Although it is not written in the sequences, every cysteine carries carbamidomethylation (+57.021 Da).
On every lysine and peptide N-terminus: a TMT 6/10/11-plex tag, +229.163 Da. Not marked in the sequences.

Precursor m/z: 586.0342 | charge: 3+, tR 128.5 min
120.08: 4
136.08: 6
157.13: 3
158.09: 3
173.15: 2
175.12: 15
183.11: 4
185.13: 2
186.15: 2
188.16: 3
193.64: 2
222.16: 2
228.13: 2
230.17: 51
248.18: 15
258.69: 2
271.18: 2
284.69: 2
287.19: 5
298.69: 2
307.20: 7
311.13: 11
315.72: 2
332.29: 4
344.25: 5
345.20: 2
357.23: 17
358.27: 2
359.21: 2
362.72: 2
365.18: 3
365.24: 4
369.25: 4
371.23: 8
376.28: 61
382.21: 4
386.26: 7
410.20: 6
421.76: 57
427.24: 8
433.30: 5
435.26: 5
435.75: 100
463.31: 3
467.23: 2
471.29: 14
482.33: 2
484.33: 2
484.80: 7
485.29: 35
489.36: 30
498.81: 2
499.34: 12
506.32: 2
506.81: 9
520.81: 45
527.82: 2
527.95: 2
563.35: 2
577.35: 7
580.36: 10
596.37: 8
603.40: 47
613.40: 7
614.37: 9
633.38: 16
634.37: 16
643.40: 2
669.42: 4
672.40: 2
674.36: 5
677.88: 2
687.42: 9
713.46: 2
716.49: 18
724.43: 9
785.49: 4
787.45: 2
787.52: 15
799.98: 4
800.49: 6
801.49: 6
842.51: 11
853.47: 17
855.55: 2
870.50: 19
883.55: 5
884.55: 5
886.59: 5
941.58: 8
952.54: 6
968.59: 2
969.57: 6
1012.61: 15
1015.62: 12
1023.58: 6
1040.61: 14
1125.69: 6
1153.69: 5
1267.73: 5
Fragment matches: b5^2 at 435.75; y1 at 376.28; whole tag at 230.17; y3 at 603.40; b7^2 at 520.81; b6^2 at 485.29; y2 at 489.36; b5 at 870.50; y4 at 716.49; b5-17 at 853.47; b9^2 at 634.37; a7 at 1012.61; y5 at 787.52; b7 at 1040.61; a5 at 842.51; p-17^3 at 580.36; b4-17 at 724.43; b5-17^2 at 427.24; b3-17 at 596.37; b4^2 at 371.23; b8^2 at 577.35; b3^2 at 307.20; b3 at 613.40; b6 at 969.57; b7-17 at 1023.58; a8 at 1125.69; b6-17 at 952.54; b8 at 1153.69; b9 at 1267.73; y6 at 886.59; internal-AL-28 at 157.13; y1-18 at 358.27; b3-17^2 at 298.69; internal-LN at 228.13; b2-17 at 482.33; b4-17^2 at 362.72; b1^2 at 193.64; internal-AL at 185.13
Sequence: RLNQEVALNLK 99%
Modifications: only the fixed ones; Chemical formula: C72[13C]8H140N20[15N]2O21; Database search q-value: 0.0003; Protein: Protein ELYS (AHCTF1, Q8WYP5); Protein positions: 1477-1487; Neutral mass: 1755.081 Da

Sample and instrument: Species: Homo sapiens. The sample: material: lung tissue; clinical group: never-smoker lung adenocarcinoma without EGFR or ALK alteration; extract: tryptic peptides, high-pH reversed-phase fraction, global proteome; fraction: 11. The digest was prepared with trypsin. The mass spectrometer used was Q Exactive, with HCD as the fragmentation method.